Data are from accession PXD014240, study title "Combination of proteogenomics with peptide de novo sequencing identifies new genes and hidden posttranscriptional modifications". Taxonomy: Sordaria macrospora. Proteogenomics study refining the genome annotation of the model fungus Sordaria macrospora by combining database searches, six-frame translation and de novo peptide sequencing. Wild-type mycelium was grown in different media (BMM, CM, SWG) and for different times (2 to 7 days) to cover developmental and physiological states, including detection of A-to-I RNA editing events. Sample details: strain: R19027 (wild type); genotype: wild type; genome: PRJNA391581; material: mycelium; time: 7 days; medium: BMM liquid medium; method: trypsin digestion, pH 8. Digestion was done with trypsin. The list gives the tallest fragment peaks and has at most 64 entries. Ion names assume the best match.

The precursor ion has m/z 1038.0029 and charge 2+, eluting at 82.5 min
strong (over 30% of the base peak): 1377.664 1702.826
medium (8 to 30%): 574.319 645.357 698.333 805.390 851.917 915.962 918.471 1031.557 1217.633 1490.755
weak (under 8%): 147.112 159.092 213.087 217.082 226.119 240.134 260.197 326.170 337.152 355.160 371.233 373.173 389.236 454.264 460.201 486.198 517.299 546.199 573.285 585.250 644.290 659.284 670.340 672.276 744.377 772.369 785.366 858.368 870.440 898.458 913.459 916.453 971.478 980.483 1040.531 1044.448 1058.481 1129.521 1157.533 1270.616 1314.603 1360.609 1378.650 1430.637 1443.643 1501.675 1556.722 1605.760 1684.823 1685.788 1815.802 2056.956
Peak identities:
m/z 147.112: y1 +K
m/z 260.197: y2 +L
m/z 389.236: y3 +E
m/z 517.299: y4 +Q
m/z 574.319: y5 +G
m/z 645.357: y6 +A
m/z 805.390: y7 +C[+57.0215]
m/z 918.471: y8 +L
m/z 1031.557: y9 +L
m/z 1217.633: y10 +W
m/z 1377.664: y11 +C[+57.0215]
m/z 1490.755: y12 +I
m/z 1605.760: y13 +D
m/z 1702.826: y14 +P
m/z 851.917: y14++
m/z 915.962: y15++ +K
m/z 980.483: y16++ +E
m/z 373.173: b3 +DEK
m/z 585.250: b5 +PD
m/z 698.333: b6 +I
m/z 858.368: b7 +C[+57.0215]
m/z 1044.448: b8 +W
m/z 1157.533: b9 +L
m/z 1270.616: b10 +L
m/z 1430.637: b11 +C[+57.0215]
m/z 1501.675: b12 +A
m/z 1815.802: b15 +GQE
m/z 371.233: y3-H2O
m/z 1684.823: y14-H2O
m/z 1685.788: y14-NH3
m/z 971.478: y16-H2O++
m/z 355.160: b3-H2O
m/z 217.082: a2
m/z 670.340: a6
m/z 213.087: int. PD
m/z 326.170: int. PDI
m/z 454.264: int. KPDI
m/z 460.201: int. IC[+57.0215]W
m/z 486.198: int. PDIC[+57.0215]
m/z 573.285: int. IC[+57.0215]WL
m/z 672.276: int. PDIC[+57.0215]W
m/z 785.366: int. PDIC[+57.0215]WL
m/z 159.092: imm(W)
Proposed sequence: DEKPDIC[+57.0215]WLLC[+57.0215]AGQELK
ID confidence: 0.99
PTMs: carbamidomethylation on C7 and carbamidomethylation on C11 | Elemental formula: C90H143N23O29S2 | Bonds covered: 16 of 16 | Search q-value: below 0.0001 | Precursor neutral mass: 2073.991 Da | Peptide ends: one end was not made by the enzyme